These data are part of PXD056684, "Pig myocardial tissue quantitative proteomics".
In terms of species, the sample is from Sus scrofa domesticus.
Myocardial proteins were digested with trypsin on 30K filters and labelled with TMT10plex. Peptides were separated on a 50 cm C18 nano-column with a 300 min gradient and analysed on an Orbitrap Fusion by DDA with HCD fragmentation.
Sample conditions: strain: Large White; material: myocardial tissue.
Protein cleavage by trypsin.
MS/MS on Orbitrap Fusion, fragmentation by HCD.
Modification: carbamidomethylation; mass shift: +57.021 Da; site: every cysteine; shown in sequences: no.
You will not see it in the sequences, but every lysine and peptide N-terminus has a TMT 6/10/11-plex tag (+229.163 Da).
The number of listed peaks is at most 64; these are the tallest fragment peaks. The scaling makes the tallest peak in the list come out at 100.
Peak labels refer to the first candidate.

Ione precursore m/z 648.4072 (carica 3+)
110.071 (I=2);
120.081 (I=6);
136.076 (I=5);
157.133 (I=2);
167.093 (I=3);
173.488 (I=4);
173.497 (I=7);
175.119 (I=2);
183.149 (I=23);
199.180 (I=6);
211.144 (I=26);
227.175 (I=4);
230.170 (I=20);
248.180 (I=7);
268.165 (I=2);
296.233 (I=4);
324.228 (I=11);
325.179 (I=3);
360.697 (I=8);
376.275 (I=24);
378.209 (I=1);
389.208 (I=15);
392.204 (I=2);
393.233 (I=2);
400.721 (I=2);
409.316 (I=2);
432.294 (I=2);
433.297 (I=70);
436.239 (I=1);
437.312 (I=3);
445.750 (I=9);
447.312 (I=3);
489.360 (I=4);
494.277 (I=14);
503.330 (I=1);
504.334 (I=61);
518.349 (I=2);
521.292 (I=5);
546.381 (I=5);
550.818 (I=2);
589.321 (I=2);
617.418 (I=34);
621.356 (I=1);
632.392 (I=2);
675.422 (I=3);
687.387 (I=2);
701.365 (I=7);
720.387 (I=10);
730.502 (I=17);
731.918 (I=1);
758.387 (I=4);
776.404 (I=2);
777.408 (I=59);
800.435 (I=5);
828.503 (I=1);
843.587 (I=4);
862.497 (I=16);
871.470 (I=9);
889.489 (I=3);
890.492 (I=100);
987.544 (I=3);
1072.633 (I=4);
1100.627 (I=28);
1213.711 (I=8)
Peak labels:
y1 376.28
y2 433.30
y3 504.33
y4 617.42
y5 730.50
y6 843.59
y11 3+ 432.29
b1 393.23
b2 521.29
b4 720.39
b5 777.41
b6 890.49
b7 987.54
b8 1100.63
b9 1213.71
a3 621.36
a6 862.50
a8 1072.63
internal-LP-CO 183.15
internal-LI-CO 199.18
internal-LP 211.14
internal-LI 227.18
internal-GLP 268.17
internal-LPL 324.23
internal-LPLI 437.31
imm(Y) 136.08
cleaved tag 230.17
Proposed sequence: YQQAGLPLIILAGK
Certainty: very high
Mods: only the fixed ones | Chemical formula: C86[13C]8H157N19[15N]2O22 | Monoisotopic mass: 1942.2021 Da | Share of listed intensity explained: 78% | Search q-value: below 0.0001 | Protein's organism: Sus scrofa | Observed mass: 1942.200 Da